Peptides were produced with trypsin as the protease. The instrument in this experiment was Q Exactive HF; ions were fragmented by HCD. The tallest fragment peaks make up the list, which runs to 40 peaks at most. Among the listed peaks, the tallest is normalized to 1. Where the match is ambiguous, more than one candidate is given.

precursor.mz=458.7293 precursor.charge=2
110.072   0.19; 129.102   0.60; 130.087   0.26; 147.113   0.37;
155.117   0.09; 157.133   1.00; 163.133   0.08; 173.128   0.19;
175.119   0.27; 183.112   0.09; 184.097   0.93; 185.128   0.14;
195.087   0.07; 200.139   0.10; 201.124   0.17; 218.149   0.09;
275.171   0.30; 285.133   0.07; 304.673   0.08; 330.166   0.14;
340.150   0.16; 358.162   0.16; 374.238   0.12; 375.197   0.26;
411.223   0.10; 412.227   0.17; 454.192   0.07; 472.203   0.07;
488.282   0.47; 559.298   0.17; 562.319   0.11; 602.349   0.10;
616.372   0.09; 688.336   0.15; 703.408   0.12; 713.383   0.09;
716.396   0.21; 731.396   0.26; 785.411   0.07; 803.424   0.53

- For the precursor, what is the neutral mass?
  915.444 Da, which is the difference m/z − 1.00728 multiplied by 2.

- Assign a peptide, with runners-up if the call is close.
  1) K[+100.0160]EFHGAK [90%]

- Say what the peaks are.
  {"y1": 147.113, "y2": 218.149, "y3": 275.171, "y4": 412.227, "y5": 559.298, "y6": 688.336, "b2": 358.162, "y1-H2O": 129.102, "y1-NH3": 130.087, "y2-H2O": 200.139, "b2-H2O": 340.150, "a1": 201.124, "a2": 330.166, "imm H": 110.072}

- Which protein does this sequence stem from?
  Glutamine amidotransferase-like class 1 domain-containing protein 3, mitochondrial (Gatd3, Q9D172), residues 162 to 168.

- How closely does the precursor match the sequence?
  theoretical_mz=458.7298; error=-1.1 ppm.

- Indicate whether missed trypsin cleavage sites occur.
  No.

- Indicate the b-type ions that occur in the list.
  b2.